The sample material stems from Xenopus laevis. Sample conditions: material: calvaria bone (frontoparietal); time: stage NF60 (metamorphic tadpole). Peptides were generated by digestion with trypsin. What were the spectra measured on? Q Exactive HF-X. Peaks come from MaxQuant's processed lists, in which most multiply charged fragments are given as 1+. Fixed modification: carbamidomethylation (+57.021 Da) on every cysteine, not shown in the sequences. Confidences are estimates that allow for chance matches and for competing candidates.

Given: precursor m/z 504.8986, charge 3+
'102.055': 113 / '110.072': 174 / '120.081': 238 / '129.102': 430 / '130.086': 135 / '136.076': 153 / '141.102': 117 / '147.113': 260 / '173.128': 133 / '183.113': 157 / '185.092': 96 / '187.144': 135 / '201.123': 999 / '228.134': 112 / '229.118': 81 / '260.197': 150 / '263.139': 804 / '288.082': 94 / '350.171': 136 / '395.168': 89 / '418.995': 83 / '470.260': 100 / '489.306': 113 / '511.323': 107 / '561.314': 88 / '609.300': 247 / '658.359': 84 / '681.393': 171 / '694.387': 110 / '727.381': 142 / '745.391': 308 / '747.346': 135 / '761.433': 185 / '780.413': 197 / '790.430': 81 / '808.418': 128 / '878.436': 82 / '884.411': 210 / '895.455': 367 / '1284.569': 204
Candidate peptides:
#1 DIDGDLHLDNEEK: 90%
Chemical formula: C62H97N17O27
Calculated monoisotopic mass: 1511.6740 Da
Precursor mass error: -0.0 ppm
Share of listed intensity explained: 37%
Bonds covered: 4 of 12
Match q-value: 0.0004
Protein: Matrix metalloproteinase-18-like (LOC108699276, A0A1L8FB35)
Position in protein: 242-254
Neutral mass: 1511.674 Da
Annotation:
immonium E: 102.055
immonium H: 110.072
y1-H2O: 129.102
y1-NH3: 130.086
y1: 147.113
a2: 201.123
b2: 229.118
DGD internal: 288.082
y6: 747.346
y7: 884.411
y11: 1284.569